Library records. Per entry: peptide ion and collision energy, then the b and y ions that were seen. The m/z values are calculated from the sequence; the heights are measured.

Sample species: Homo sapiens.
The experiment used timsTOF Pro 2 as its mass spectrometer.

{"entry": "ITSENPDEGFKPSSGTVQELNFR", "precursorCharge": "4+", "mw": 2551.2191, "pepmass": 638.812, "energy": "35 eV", "data": [[275.161, 29.7, "y4²⁺"], [322.187, 21.6, "y2"], [403.711, 31.2, "y6²⁺"], [431.214, 29.9, "b4"], [436.230, 35.9, "y3"], [545.257, 25.5, "b5"], [549.314, 27.1, "y4"], [658.312, 23.6, "b12²⁺"], [678.357, 54.1, "y5"], [757.336, 24.9, "b7"], [773.855, 38.1, "b15²⁺"], [806.416, 100.0, "y6"], [833.931, 32.7, "y15²⁺"], [886.379, 23.6, "b8"], [905.484, 21.6, "y7"], [1002.463, 53.0, "b19²⁺"], [1004.492, 41.1, "y18²⁺"], [1006.532, 11.7, "y8"], [1061.514, 57.8, "y19²⁺"], [1090.469, 22.5, "b10"], [1218.564, 19.7, "b11"], [1334.670, 23.6, "y12"]]}

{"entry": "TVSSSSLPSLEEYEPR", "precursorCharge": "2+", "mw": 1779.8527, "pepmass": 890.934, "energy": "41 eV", "data": [[272.172, 36.0, "y2"], [375.187, 41.1, "b4"], [462.219, 45.7, "b5"], [549.251, 36.0, "b6"], [564.278, 39.9, "y4"], [662.336, 100.0, "b7"], [693.320, 45.0, "y5"], [822.363, 36.8, "y6"], [959.504, 48.4, "b10"], [1022.479, 26.4, "y8"], [1119.532, 42.6, "y9"], [1232.616, 43.4, "y10"], [1580.744, 32.9, "y14"]]}

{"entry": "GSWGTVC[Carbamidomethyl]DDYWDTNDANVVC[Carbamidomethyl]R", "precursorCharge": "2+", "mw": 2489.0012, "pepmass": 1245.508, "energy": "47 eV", "data": [[434.218, 59.5, "y3"], [647.329, 100.0, "y5"], [718.366, 88.1, "y6"], [833.393, 67.9, "y7"], [1141.426, 45.2, "b10"], [1163.511, 59.5, "y10"]]}

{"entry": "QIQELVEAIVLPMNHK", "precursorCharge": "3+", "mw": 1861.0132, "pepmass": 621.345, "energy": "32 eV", "data": [[398.215, 73.6, "y3"], [626.308, 76.7, "y5"], [739.392, 100.0, "y6"], [838.460, 81.6, "y7"], [840.446, 83.4, "b7"], [867.485, 53.4, "y15²⁺"], [911.483, 70.6, "b8"], [951.544, 8.0, "y8"], [1022.582, 63.2, "y9"], [1024.567, 33.1, "b9"]]}

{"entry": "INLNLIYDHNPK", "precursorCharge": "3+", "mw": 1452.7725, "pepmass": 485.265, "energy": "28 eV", "data": [[228.134, 89.1, "b2"], [341.218, 81.7, "b3"], [358.208, 93.6, "y3"], [387.182, 32.2, "y6²⁺"], [443.725, 74.8, "y7²⁺"], [455.261, 61.9, "b4"], [495.267, 58.4, "y4"], [500.267, 100.0, "y8²⁺"], [557.288, 90.1, "y9²⁺"], [568.345, 62.9, "b5"], [610.294, 64.4, "y5"], [613.830, 85.6, "y10²⁺"], [670.852, 84.6, "y11²⁺"], [773.358, 89.6, "y6"], [886.442, 43.6, "y7"], [999.526, 29.7, "y8"], [1113.569, 39.1, "y9"]]}

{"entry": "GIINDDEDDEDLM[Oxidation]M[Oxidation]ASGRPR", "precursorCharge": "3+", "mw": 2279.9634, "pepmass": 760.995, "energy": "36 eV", "data": [[284.197, 72.7, "b3"], [469.221, 91.5, "y8²⁺"], [513.267, 31.6, "b5"], [572.326, 45.4, "y5"], [583.276, 56.6, "y10²⁺"], [628.294, 36.5, "b6"], [705.311, 69.7, "y12²⁺"], [757.336, 68.8, "b7"], [762.825, 12.8, "y13²⁺"], [827.346, 44.4, "y14²⁺"], [884.859, 75.0, "y15²⁺"], [942.373, 58.5, "y16²⁺"], [999.394, 100.0, "y17²⁺"], [1055.936, 60.5, "y18²⁺"]]}

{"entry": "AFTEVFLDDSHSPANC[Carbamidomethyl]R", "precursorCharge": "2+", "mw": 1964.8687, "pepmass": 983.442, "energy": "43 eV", "data": [[320.160, 100.0, "b3"], [449.203, 68.3, "b4"], [548.271, 98.0, "b5"], [617.282, 66.8, "y5"], [695.340, 71.3, "b6"], [704.314, 70.8, "y6"], [928.405, 58.9, "y8"], [1043.432, 58.9, "y9"], [1158.459, 28.2, "y10"], [1262.569, 54.4, "b11"]]}

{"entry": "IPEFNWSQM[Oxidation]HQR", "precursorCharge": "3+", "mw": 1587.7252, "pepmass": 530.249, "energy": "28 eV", "data": [[211.144, 62.1, "b2"], [340.187, 72.7, "b3"], [440.236, 97.8, "y3"], [494.725, 88.1, "y7²⁺"], [587.272, 100.0, "y4"], [601.298, 43.2, "b5"], [625.280, 34.4, "y9²⁺"], [689.802, 76.2, "y10²⁺"], [715.330, 74.0, "y5"], [738.328, 85.0, "y11²⁺"], [802.362, 43.6, "y6"], [988.442, 30.0, "y7"], [1102.485, 59.5, "y8"], [1249.553, 30.0, "y9"]]}

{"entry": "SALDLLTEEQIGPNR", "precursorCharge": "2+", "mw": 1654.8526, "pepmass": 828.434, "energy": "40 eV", "data": [[443.236, 94.7, "y4"], [500.271, 100.0, "b5"], [613.356, 97.3, "b6"], [813.421, 70.7, "y7"], [942.464, 34.7, "y8"], [1043.512, 42.0, "y9"], [1100.547, 71.3, "b10"]]}

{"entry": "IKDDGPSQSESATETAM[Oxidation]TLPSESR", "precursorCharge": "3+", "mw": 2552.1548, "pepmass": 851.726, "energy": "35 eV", "data": [[262.151, 32.5, "y2"], [357.177, 16.6, "b7²⁺"], [468.726, 33.8, "y8²⁺"], [472.240, 20.1, "b4"], [478.226, 15.9, "y4"], [504.245, 31.7, "y9²⁺"], [529.262, 24.4, "b5"], [554.769, 20.5, "y10²⁺"], [572.759, 32.0, "b11²⁺"], [575.278, 100.0, "y5"], [608.278, 37.2, "b12²⁺"], [619.290, 25.7, "y11²⁺"], [658.802, 19.0, "b13²⁺"], [669.814, 26.0, "y12²⁺"], [688.362, 34.1, "y6"], [713.346, 11.5, "b7"], [723.323, 2.1, "b14²⁺"], [773.847, 23.9, "b15²⁺"], [789.410, 38.5, "y7"], [809.366, 23.2, "b16²⁺"], [841.405, 14.1, "b8"], [856.886, 39.8, "y16²⁺"], [882.883, 16.4, "b17²⁺"], [933.407, 21.9, "b18²⁺"], [936.445, 11.0, "y8"], [989.949, 39.9, "b19²⁺"], [1007.483, 15.4, "y9"], [1012.958, 19.5, "y19²⁺"], [1057.480, 20.0, "b10"], [1108.530, 19.3, "y10"], [1146.513, 20.0, "b22²⁺"], [1316.596, 8.6, "b13"], [1445.639, 13.3, "b14"]]}

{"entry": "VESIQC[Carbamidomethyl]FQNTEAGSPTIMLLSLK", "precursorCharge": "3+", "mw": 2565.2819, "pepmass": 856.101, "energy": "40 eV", "data": [[347.229, 76.4, "y3"], [429.234, 77.6, "b4"], [557.293, 93.2, "b5"], [704.438, 57.1, "y6"], [864.392, 37.3, "b7"], [1015.622, 67.7, "y9"], [1102.654, 46.0, "y10"], [1230.713, 100.0, "y12"]]}

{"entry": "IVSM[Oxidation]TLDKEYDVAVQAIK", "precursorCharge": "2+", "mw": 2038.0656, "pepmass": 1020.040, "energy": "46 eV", "data": [[331.234, 100.0, "y3"], [447.227, 62.5, "b4"], [459.293, 85.6, "y4"], [728.466, 53.6, "y7"], [776.386, 45.3, "b7"], [1033.523, 30.9, "b9"], [1263.694, 45.3, "y11"], [1311.614, 16.0, "b11"], [1592.853, 30.4, "y14"]]}

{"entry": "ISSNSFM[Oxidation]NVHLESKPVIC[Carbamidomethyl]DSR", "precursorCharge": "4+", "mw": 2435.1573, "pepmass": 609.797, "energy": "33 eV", "data": [[201.123, 59.8, "b2"], [262.151, 55.6, "y2"], [377.178, 46.4, "y3"], [423.711, 68.6, "y7²⁺"], [537.209, 68.2, "y4"], [636.299, 33.0, "b6"], [650.293, 81.2, "y5"], [652.337, 64.7, "y11²⁺"], [720.867, 58.3, "y12²⁺"], [749.361, 67.0, "y6"], [770.401, 100.0, "y13²⁺"], [846.414, 59.4, "y7"], [900.940, 60.9, "y15²⁺"], [974.474, 52.5, "y16²⁺"], [974.509, 22.2, "y8"], [1017.990, 49.0, "y17²⁺"], [1061.541, 3.8, "y9"], [1075.012, 99.2, "y18²⁺"], [1133.504, 50.2, "b10"]]}